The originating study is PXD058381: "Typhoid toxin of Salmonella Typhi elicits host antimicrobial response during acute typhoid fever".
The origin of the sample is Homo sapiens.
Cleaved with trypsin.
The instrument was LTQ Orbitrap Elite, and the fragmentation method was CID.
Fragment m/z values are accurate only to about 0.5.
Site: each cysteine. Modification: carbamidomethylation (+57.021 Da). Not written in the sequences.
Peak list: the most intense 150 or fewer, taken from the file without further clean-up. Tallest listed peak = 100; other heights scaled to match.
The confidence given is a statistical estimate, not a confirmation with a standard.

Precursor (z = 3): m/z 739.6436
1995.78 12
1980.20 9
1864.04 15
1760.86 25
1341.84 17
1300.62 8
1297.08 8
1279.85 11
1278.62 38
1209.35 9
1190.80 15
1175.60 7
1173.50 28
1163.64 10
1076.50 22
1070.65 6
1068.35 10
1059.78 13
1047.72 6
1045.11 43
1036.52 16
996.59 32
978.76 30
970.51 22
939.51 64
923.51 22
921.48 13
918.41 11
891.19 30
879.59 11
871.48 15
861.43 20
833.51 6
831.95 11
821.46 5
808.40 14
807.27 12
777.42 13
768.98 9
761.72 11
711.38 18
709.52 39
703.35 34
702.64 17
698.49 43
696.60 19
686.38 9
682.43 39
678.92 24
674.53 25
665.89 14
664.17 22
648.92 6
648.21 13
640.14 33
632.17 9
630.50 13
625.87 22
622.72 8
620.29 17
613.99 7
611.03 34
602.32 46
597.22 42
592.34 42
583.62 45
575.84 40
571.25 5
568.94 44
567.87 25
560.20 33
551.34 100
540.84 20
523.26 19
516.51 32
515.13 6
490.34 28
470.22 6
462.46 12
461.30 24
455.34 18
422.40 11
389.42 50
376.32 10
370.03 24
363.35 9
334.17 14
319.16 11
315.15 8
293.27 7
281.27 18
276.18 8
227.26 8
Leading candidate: KEDSCQLGYS[Dehydrated]AGPCMGMTSR
Conf.: probable, 85%
Monoisotopic mass: 2215.9119 Da | Precursor mass error: -1.3 ppm | Backbone bonds with an ion: 13 of 19 | Species: Homo sapiens | Residues whose order the peaks leave open: E2-S4, Q6-L7, P13-C14, G16-M17, S19-R20
Fragment assignments: 363.35: y3; 470.22: y8++; 551.34: y5; 568.94: y11++; 575.84: b10++; 592.34: a5; 602.32: b5-H2O or b11-H2O++; 620.29: b5; 640.14: b12++; 678.92: y13++; 682.43: y6; 833.51: a7; 861.43: b7; 879.59: y16++; 918.41: b8; 921.48: y8-H2O; 939.51: y8; 978.76: b18++; 996.59: y9; 1045.11: y19++; 1278.62: b12